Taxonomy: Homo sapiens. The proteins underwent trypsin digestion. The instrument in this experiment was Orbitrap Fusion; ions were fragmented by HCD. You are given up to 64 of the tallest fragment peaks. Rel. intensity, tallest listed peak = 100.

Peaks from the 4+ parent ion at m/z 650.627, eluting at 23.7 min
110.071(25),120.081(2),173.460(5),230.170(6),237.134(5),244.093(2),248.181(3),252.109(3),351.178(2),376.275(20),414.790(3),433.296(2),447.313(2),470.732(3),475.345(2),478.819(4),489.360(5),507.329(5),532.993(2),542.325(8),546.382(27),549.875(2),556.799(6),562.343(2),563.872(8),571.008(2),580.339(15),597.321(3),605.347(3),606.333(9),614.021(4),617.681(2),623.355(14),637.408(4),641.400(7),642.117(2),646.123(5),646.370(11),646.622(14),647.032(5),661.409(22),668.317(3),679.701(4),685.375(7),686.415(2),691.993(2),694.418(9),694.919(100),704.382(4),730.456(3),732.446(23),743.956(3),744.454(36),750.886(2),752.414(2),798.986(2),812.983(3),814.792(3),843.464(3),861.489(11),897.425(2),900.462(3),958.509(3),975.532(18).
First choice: (tmt)-K(tmt)IQQGLFDVHNEAN(deam)GIK(tmt) - high
Mods: a TMT 6/10/11-plex tag on the N-terminus, a TMT 6/10/11-plex tag on K1, deamidation on N14 and a TMT 6/10/11-plex tag on K17 | Chemical formula: C108[13C]12H194N27[15N]3O33 | Theoretical neutral mass: 2598.4738 Da | Intensity explained: 83% | Cleavages seen: 14 of 16 | Neutral mass: 2598.479 Da | Order not shown by the fragments: K1-Q3
Peak assignments:
110.071(25) "Imm-H",120.081(2) "Imm-F",173.460(5) "unassigned",230.170(6) "tag ion",237.134(5) "internal VH",244.093(2) "internal NE",248.181(3) "unassigned",252.109(3) "internal HN",351.178(2) "internal VHN",376.275(20) "y1",414.790(3) "b3++",433.296(2) "unassigned",447.313(2) "unassigned",470.732(3) "unassigned",475.345(2) "unassigned",478.819(4) "b4++",489.360(5) "y2",507.329(5) "b5++",532.993(2) "unassigned",542.325(8) "b10+++",546.382(27) "y3",549.875(2) "unassigned",556.799(6) "y8++",562.343(2) "unassigned",563.872(8) "b6++",571.008(2) "unassigned",580.339(15) "b11+++",597.321(3) "unassigned",605.347(3) "unassigned",606.333(9) "y9++",614.021(4) "unassigned",617.681(2) "unassigned",623.355(14) "b12+++",637.408(4) "b7++",641.400(7) "unassigned",642.117(2) "unassigned",646.123(5) "precursor-H2O++++",646.370(11) "precursor-NH3++++",646.622(14) "precursor-NH3++++ 13C",647.032(5) "b13+++",661.409(22) "y4",668.317(3) "unassigned",679.701(4) "unassigned",685.375(7) "b14+++",686.415(2) "unassigned",691.993(2) "unassigned",694.418(9) "unassigned",694.919(100) "b8++",704.382(4) "b15+++",730.456(3) "unassigned",732.446(23) "y5",743.956(3) "unassigned",744.454(36) "b9++",750.886(2) "unassigned",752.414(2) "unassigned",798.986(2) "unassigned",812.983(3) "b10++",814.792(3) "unassigned",843.464(3) "unassigned",861.489(11) "y6",897.425(2) "unassigned",900.462(3) "unassigned",958.509(3) "y7-NH3",975.532(18) "y7".